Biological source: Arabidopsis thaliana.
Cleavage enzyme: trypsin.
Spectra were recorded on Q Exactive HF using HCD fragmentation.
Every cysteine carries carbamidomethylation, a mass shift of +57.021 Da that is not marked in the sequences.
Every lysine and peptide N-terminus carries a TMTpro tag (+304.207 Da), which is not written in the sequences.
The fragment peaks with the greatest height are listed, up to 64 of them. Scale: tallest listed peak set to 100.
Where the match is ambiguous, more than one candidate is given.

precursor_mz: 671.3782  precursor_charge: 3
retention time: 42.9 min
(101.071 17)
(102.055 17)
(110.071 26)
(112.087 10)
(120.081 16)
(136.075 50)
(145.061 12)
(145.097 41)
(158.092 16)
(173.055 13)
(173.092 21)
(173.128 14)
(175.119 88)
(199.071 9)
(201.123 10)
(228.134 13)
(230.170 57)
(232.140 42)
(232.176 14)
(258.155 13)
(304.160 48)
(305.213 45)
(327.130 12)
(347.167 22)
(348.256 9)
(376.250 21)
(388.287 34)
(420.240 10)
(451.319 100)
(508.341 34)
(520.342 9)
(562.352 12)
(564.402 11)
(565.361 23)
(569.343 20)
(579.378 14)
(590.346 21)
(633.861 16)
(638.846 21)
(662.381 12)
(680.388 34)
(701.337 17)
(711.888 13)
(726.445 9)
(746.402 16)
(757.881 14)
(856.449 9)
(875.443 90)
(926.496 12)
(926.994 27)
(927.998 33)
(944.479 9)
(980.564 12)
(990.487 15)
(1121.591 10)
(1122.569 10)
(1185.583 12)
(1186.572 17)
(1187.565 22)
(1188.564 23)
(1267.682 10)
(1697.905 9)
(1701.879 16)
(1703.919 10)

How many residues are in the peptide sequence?
The peptide is 12 residues long.

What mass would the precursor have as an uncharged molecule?
2011.113 Da, calculated as (m/z − 1.00728) × 3.

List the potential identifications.
AVDKDELTVEER
Confidence: 99%

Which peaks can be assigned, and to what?
875.443 → y7
175.119 → y1
304.160 → y2
305.213 → tag ion
376.250 → b1
590.346 → b3
569.343 → b5^2+
102.055 → imm E
633.861 → b6^2+
746.402 → y6
158.092 → y1-NH3
711.888 → y9^2+
562.352 → a3
112.087 → imm R-NH3
348.256 → a1

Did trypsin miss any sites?
Cleavage was missed after K4, for a total of 1.